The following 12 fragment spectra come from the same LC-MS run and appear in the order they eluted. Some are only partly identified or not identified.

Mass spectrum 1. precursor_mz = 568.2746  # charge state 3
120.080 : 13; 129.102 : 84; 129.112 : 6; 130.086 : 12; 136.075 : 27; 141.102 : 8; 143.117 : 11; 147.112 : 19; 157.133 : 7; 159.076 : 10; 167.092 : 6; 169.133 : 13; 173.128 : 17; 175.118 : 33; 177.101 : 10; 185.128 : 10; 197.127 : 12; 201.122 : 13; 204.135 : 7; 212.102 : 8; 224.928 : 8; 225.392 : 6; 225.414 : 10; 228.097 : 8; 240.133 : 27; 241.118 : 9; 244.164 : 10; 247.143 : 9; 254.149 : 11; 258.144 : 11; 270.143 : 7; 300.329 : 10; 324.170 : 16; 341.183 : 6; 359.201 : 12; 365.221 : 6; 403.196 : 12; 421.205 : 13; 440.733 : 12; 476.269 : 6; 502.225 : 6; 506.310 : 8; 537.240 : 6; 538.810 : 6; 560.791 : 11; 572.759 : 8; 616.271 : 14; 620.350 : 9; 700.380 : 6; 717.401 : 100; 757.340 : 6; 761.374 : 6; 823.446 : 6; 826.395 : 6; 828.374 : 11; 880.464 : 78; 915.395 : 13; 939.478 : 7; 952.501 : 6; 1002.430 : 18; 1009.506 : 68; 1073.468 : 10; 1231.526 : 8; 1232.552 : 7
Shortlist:
1) LSSALSAASSAC[+57.0215]DH[+57.0215]IR (low, 50%)
2) LSSALSAASSAC[+57.0215]D[+57.0215]HIR (very low, 25%)
3) something unlisted (very low, 25%)
Precursor neutral mass: 1701.802 Da
Fragment ions (first sequence): y1 = 175.118; y5 = 757.340; y6 = 828.374; y7 = 915.395; y8 = 1002.430; y9 = 1073.468; y9(2+) = 537.240; y10(2+) = 572.759; y11 = 1231.526; y11(2+) = 616.271; b2 = 201.122; b3-H2O = 270.143; b4-H2O = 341.183; a2 = 173.128; imm. R = 129.112

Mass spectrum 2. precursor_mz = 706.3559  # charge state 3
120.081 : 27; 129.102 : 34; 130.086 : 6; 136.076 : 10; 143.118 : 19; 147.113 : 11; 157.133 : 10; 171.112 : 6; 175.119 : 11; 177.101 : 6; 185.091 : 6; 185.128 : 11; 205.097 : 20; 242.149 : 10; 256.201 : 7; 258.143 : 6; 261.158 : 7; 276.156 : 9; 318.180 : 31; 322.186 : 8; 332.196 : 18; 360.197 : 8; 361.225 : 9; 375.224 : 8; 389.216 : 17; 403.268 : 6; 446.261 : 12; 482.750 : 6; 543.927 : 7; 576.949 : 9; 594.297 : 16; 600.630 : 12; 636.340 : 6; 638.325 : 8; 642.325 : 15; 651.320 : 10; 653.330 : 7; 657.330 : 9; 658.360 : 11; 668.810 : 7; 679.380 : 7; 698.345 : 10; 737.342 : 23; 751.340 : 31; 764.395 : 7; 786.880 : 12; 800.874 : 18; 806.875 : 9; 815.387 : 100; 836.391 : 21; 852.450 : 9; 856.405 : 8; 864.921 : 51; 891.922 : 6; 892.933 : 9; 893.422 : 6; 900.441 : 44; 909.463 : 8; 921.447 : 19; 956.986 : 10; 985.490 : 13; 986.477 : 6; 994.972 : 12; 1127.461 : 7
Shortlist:
1) FGLAVGVHNEEGRDE[+57.0215]FRK (low, 55%)
2) FGLAVGVHNEEGRD[+57.0215]EFRK (very low, 15%)
3) something unlisted (very low, 30%)
Precursor neutral mass: 2116.046 Da
Fragment ions (first sequence): y1 = 147.113; y4 = 636.340; y7(2+) = 482.750; y10(2+) = 668.810; y11(2+) = 737.342; y12(2+) = 786.880; y13(2+) = 815.387; y14(2+) = 864.921; y15(2+) = 900.441; y15(3+) = 600.630; y16(2+) = 956.986; y16(3+) = 638.325; y17(2+) = 985.490; y17(3+) = 657.330; b2 = 205.097; b3 = 318.180; b4 = 389.216; y1-H2O = 129.102; y1-NH3 = 130.086; y13-NH3(2+) = 806.875; y14-NH3(2+) = 856.405; y15-NH3(2+) = 891.922; a2 = 177.101; a4 = 361.225; int GL-CO = 143.118; int LA-CO = 157.133; int GL = 171.112; int LA = 185.128; int GLA = 242.149; imm. F = 120.081

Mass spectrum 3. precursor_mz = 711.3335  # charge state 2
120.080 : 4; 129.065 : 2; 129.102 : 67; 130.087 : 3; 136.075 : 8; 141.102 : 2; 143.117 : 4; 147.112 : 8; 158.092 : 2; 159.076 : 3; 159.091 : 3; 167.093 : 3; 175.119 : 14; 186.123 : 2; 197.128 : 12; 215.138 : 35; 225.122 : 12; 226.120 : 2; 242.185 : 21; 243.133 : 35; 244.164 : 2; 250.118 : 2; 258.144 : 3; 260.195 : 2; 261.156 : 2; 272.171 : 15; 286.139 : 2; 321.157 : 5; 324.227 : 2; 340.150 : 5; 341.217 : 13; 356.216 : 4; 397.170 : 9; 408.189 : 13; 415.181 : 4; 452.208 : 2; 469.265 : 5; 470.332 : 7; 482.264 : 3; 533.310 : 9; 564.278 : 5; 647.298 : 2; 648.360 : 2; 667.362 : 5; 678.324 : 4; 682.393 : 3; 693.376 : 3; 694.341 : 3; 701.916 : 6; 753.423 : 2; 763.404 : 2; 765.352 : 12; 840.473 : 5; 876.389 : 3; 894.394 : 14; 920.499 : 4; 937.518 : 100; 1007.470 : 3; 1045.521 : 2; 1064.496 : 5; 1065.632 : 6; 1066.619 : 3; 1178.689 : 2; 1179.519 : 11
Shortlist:
1) EIDGLESNGVSC[+71.0371]K (medium, 75%)
2) something unlisted (very low, 25%)
Precursor neutral mass: 1420.652 Da
Fragment ions: y1 = 147.112; y2 = 321.157; y3 = 408.189; y5 = 564.278; y6 = 678.324; y7 = 765.352; y8 = 894.394; y9 = 1007.470; y10 = 1064.496; y11 = 1179.519; b2 = 243.133; b4 = 415.181; y1-H2O = 129.102; y1-NH3 = 130.087; y8-H2O = 876.389; b2-H2O = 225.122; b3-H2O = 340.150; b4-H2O = 397.170; a2 = 215.138; int IDG = 286.139

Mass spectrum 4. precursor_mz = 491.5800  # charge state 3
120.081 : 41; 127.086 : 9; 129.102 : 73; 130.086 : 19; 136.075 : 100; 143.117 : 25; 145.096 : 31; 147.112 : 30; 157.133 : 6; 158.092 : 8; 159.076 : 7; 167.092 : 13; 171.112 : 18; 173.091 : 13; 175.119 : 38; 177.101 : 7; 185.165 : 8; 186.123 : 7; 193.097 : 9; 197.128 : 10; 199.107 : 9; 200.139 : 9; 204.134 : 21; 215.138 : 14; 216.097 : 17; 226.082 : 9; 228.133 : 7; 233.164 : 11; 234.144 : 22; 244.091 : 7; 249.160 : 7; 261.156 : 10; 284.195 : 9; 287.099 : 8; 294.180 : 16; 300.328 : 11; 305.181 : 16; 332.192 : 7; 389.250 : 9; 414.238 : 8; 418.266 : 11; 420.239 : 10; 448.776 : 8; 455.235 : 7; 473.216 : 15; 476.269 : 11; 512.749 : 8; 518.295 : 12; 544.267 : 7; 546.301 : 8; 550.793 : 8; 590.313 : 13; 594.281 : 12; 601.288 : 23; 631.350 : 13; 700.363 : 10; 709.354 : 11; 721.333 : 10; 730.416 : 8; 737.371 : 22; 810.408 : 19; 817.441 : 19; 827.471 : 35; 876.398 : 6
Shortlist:
1) TALYDFHVAH[+57.0215]GGK (low, 55%)
2) TALYDFH[+57.0215]VAHGGK (very low, 15%)
3) something unlisted (very low, 30%)
Precursor neutral mass: 1471.718 Da
Fragment ions (first sequence): y1 = 147.112; y2 = 204.134; y3 = 261.156; y4 = 455.235; y9(2+) = 512.749; y10(2+) = 594.281; b2 = 173.091; y1-H2O = 129.102; y1-NH3 = 130.086; y2-H2O = 186.123; a2 = 145.096; imm. F = 120.081; imm. Y = 136.075

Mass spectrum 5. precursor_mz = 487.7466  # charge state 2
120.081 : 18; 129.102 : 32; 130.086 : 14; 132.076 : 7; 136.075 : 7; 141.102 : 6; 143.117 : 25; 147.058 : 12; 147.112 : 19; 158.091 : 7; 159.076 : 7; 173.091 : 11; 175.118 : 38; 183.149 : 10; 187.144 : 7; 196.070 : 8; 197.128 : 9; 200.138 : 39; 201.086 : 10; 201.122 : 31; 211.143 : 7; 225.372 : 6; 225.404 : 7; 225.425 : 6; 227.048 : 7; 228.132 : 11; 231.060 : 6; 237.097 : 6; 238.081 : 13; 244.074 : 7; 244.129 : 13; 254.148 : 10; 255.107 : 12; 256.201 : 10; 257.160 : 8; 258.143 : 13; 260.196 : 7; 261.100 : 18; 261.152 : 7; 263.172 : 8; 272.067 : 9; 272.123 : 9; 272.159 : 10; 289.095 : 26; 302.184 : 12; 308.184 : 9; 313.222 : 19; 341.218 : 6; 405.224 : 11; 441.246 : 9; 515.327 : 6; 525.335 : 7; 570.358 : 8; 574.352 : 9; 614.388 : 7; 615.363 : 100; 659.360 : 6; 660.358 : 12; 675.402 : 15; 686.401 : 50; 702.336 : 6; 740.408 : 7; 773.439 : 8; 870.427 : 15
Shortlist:
1) NC[+71.0371]APIMVR (low, 50%)
2) something unlisted (low, 50%)
Precursor neutral mass: 973.479 Da
Fragment ions: y1 = 175.118; y3 = 405.224; y5 = 615.363; y5(2+) = 308.184; y6 = 686.401; b2 = 289.095; y1-NH3 = 158.091; y2-NH3 = 257.160; b2-NH3 = 272.067; a2 = 261.100

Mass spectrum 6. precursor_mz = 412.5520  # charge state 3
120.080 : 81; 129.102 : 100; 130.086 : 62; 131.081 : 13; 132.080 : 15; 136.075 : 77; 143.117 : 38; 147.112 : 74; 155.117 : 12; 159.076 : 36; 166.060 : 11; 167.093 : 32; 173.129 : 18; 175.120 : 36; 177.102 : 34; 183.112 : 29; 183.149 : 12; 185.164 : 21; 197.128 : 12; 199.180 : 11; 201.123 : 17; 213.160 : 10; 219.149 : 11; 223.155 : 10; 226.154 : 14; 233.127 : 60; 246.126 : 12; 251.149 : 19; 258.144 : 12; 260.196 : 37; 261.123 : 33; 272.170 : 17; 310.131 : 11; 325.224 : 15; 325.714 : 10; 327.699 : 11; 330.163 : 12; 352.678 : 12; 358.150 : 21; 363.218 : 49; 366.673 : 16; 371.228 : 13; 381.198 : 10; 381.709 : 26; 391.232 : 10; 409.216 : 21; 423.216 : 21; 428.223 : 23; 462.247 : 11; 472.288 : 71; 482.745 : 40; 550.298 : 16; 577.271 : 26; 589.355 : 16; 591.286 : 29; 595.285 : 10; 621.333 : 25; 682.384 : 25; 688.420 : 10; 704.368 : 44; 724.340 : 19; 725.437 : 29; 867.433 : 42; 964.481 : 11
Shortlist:
1) TGLPYIYH[+57.0215]SK (medium, 75%)
2) something unlisted (very low, 25%)
Precursor neutral mass: 1234.634 Da
Fragment ions: y1 = 147.112; y3 = 428.223; y4 = 591.286; y5 = 704.368; y6 = 867.433; y7 = 964.481; y7(2+) = 482.745; b2 = 159.076; y1-H2O = 129.102; y1-NH3 = 130.086; a2 = 131.081; imm. Y = 136.075

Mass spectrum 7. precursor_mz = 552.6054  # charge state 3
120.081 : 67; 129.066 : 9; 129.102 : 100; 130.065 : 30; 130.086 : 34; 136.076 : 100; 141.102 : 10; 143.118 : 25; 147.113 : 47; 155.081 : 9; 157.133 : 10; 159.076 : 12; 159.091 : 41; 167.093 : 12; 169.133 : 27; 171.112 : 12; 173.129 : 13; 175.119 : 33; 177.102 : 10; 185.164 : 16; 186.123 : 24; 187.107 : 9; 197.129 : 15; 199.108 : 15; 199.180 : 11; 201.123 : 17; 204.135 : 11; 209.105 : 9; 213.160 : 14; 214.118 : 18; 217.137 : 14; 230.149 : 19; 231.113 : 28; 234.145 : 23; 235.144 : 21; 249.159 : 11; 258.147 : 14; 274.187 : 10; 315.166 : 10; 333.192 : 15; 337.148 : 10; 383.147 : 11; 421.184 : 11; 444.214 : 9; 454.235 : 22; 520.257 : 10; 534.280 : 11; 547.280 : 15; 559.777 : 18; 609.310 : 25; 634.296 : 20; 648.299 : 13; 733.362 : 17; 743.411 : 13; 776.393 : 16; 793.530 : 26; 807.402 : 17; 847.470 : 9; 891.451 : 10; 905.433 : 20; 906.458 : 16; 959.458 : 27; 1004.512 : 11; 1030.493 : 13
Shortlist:
1) QFYVNVEKEE[+57.0215]WK (very low, 35%)
2) QFYVNVEKE[+57.0215]EWK (very low, 35%)
3) something unlisted (very low, 30%)
Precursor neutral mass: 1654.794 Da
Fragment ions (first sequence): y1 = 147.113; y2 = 333.192; y4 = 648.299; y5 = 776.393; y6 = 905.433; y7 = 1004.512; y8(2+) = 559.777; y9(2+) = 609.310; y1-H2O = 129.102; y1-NH3 = 130.086; y6-H2O(2+) = 444.214; b3-H2O = 421.184; b4-H2O = 520.257; b5-H2O = 634.296; b6-H2O = 733.362; imm. F = 120.081; imm. Y = 136.076; imm. W = 159.091

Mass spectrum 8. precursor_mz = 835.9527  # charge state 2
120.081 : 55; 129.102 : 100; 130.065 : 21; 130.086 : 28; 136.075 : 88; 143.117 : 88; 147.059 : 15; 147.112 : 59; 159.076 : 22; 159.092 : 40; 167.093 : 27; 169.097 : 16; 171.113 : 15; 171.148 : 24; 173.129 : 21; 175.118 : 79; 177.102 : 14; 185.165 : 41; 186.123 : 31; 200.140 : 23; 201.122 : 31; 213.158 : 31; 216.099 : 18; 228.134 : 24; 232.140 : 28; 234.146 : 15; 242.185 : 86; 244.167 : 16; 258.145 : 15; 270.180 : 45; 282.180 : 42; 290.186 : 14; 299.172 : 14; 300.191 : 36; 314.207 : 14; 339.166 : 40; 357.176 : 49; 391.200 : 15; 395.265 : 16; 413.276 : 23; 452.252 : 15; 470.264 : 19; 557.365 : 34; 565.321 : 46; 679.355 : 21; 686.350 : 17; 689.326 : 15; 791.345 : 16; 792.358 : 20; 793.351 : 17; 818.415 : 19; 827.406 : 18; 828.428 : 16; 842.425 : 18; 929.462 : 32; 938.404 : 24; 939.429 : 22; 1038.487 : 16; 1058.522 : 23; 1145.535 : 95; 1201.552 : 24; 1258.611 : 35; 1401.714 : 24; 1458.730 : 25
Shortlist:
1) IVSLLSESYNPH[+57.0215]VR (low, 40%)
2) something unlisted (low, 60%)
Precursor neutral mass: 1669.891 Da
Fragment ions: y1 = 175.118; y4 = 565.321; y5 = 679.355; y6 = 842.425; y7 = 929.462; y9 = 1145.535; y10 = 1258.611; y11(2+) = 686.350; y12 = 1458.730; b2 = 213.158; b3 = 300.191; b4 = 413.276; b3-H2O = 282.180; b4-H2O = 395.265; a2 = 185.165; int SLL = 314.207; imm. Y = 136.075

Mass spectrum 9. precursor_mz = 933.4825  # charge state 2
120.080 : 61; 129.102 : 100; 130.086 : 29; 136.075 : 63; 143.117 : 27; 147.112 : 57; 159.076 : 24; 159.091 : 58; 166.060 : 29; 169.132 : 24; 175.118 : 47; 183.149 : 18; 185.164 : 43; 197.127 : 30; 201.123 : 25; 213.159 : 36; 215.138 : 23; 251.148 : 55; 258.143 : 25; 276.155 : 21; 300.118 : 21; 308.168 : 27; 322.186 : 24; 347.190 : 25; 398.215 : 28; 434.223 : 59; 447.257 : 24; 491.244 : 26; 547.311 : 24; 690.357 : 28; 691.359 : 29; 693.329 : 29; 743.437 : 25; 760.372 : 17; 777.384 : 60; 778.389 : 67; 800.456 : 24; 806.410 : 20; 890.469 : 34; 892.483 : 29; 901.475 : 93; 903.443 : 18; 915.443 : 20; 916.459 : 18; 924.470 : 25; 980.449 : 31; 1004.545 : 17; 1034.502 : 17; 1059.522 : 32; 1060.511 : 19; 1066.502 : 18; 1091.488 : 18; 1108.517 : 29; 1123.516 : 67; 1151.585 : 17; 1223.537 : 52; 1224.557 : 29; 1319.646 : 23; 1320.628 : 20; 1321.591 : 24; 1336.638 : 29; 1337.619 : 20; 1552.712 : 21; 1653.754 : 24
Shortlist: unidentified
Precursor neutral mass: 1864.950 Da

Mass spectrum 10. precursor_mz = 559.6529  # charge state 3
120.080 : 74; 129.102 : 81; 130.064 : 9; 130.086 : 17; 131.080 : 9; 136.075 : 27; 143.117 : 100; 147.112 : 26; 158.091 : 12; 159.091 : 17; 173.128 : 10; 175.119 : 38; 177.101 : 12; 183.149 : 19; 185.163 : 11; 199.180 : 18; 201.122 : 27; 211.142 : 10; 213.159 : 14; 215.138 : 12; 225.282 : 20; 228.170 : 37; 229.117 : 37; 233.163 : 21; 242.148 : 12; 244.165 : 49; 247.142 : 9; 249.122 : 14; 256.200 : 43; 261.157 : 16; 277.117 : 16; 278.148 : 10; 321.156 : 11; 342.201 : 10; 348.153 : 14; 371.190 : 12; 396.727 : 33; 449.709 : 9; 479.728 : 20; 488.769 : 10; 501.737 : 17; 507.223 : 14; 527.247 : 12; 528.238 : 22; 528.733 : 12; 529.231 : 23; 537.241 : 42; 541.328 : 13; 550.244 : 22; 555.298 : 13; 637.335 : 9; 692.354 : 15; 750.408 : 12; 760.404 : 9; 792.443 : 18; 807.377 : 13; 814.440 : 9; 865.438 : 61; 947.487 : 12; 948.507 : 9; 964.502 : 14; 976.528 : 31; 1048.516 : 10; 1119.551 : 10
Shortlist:
1) VELVFIPSPGVGH[+57.0215]IR (very low, 35%)
2) something unlisted (medium, 65%)
Precursor neutral mass: 1675.937 Da
Fragment ions: y1 = 175.119; y7 = 792.443; y7(2+) = 396.727; y9 = 976.528; y9(2+) = 488.769; b2 = 229.117; b3 = 342.201; y1-NH3 = 158.091; a2 = 201.122; imm. F = 120.080

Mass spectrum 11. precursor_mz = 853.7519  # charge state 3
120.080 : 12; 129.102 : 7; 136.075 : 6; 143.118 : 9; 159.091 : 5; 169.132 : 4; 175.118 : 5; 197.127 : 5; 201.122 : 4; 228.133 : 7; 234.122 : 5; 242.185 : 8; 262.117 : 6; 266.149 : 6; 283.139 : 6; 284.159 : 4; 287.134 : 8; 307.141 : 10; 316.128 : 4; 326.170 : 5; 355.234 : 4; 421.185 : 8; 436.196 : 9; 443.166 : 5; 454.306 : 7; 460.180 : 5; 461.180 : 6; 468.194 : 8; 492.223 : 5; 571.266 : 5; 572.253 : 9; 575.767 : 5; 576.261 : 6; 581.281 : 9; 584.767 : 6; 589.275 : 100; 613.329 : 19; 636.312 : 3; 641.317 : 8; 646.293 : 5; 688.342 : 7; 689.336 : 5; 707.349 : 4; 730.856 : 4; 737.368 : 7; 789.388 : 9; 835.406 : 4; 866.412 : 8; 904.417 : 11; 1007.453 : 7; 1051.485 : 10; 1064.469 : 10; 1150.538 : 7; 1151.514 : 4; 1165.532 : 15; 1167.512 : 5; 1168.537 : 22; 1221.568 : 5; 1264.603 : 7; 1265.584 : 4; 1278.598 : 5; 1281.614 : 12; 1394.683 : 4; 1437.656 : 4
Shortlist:
1) SWH[+57.0215]LGVETSNIINFDTVPANC[+57.0215]K (low, 50%)
2) [+57.0215]-SWHLGVETSNIINFDTVPANC[+57.0215]K (very low, 25%)
3) something unlisted (very low, 25%)
Precursor neutral mass: 2558.234 Da
Fragment ions (first sequence): y2 = 307.141; y3 = 421.185; y4 = 492.223; y5 = 589.275; y6 = 688.342; y7 = 789.388; y8 = 904.417; y9 = 1051.485; y10 = 1165.532; y11 = 1278.598; b3 = 468.194; b4 = 581.281; b6 = 737.368; b7 = 866.412; b10 = 1168.537; b10(2+) = 584.767; b11 = 1281.614; b11(2+) = 641.317; b12 = 1394.683; y1-H2O = 129.102; y5-NH3 = 572.253; b10-H2O = 1150.538; b10-NH3 = 1151.514; b10-H2O(2+) = 575.767; b10-NH3(2+) = 576.261; b11-NH3 = 1264.603; b12-NH3(2+) = 689.336; int VP-CO = 169.132; int VP = 197.127; int TV = 201.122; int NI = 228.133; int NF-CO = 234.122; int NF = 262.117; int PAN = 283.139; int PANC[+57.0215] = 443.166; imm. F = 120.080; imm. W = 159.091

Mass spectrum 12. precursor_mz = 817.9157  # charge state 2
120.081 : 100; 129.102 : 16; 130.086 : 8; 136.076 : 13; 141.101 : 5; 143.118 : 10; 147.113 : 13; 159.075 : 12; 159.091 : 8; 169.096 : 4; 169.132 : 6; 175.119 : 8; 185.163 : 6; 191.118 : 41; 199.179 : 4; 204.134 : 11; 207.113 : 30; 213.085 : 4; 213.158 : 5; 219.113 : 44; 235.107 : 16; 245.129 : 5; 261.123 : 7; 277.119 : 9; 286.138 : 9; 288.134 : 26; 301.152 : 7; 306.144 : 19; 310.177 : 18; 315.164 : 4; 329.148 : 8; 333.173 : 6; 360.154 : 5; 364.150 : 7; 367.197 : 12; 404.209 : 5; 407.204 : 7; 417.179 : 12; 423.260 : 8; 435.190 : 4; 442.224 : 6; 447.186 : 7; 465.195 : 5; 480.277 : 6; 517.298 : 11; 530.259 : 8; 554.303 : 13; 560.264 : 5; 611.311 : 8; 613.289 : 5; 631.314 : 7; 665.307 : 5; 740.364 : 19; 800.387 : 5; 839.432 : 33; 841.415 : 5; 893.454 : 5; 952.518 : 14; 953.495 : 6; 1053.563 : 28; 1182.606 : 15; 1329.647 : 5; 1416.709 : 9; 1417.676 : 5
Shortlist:
1) FASFETIVE[+57.0215]MIYK (low, 40%)
2) something unlisted (low, 60%)
Precursor neutral mass: 1633.817 Da
Fragment ions: y1 = 147.113; y2 = 310.177; y3 = 423.260; y4 = 554.303; y5 = 740.364; y6 = 839.432; y7 = 952.518; y8 = 1053.563; y9 = 1182.606; y11 = 1416.709; b2 = 219.113; b3 = 306.144; y1-H2O = 129.102; y1-NH3 = 130.086; b3-H2O = 288.134; a2 = 191.118; int AS = 159.075; int IV-CO = 185.163; int SF-CO = 207.113; int IV = 213.158; int SF = 235.107; int FE = 277.119; int VE[+57.0215] = 286.138; int SFE = 364.150; int VE[+57.0215]M = 417.179; int ASFE = 435.190; int SFET = 465.195; imm. F = 120.081; imm. Y = 136.076

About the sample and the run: The biological source of the sample is Arabidopsis thaliana. Sample details: material: anthers; time: flower stage 12-15; extract: immunoprecipitate. Digested with trypsin. Tandem mass spectra were obtained on LTQ by means of HCD fragmentation.